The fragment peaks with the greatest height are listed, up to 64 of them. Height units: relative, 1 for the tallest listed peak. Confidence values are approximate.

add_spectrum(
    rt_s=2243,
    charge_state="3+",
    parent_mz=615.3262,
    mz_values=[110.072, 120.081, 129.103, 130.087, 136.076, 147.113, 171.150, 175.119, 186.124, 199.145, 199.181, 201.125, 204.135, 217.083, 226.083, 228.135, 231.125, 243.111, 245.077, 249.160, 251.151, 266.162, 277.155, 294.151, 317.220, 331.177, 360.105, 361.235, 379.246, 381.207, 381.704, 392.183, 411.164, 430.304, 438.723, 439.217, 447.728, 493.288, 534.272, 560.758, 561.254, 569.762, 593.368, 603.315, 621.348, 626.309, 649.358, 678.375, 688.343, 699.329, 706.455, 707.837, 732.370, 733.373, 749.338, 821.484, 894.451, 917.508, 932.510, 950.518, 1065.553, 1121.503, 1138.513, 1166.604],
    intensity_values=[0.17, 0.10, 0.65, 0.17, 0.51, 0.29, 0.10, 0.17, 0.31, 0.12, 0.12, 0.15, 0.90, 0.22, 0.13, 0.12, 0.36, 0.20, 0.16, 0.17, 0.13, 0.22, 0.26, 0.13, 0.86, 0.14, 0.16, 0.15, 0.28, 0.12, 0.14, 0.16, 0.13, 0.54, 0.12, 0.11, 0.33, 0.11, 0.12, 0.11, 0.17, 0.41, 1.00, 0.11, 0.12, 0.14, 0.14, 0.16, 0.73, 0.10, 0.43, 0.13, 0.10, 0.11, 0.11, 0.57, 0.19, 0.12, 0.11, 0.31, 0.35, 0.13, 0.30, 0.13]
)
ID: KHLNQGTDEDIYLLGK, confident
Modified residues: none; Formula: C81H130N22O27; Calculated monoisotopic mass: 1842.9476 Da; Taxon: Homo sapiens; Stretches of unproven order: K1-H2
Marked peaks:
110.072,imm H
129.103,y1-H2O
130.087,y1-NH3
136.076,imm Y
147.113,y1
186.124,y2-H2O
204.135,y2
217.083,int(TD)
228.135,int(LN)
243.111,int(NQ)
245.077,int(DE)
249.160,int(IY-CO)
251.151,int(HL)
266.162,b2
277.155,int(IY)
317.220,y3
331.177,b6-NH3++
360.105,int(DED)
361.235,b3-H2O
379.246,b3
381.207,b7-H2O++
381.704,b7-NH3++
392.183,int(DIY)
430.304,y4
438.723,b8-H2O++
439.217,b8-NH3++
447.728,b8++
493.288,b4
560.758,b10-H2O++
561.254,b10-NH3++
569.762,b10++
593.368,y5
603.315,y11-H2O++
621.348,b5
626.309,b11++
678.375,b6
699.329,b12-NH3++
706.455,y6
707.837,b12++
733.373,y13++
821.484,y7
894.451,b8
932.510,y8-H2O
950.518,y8
1065.553,y9
1121.503,b10-NH3
1138.513,b10
1166.604,y10

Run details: Sample from Homo sapiens. The technique used to fragment the peptides was HCD.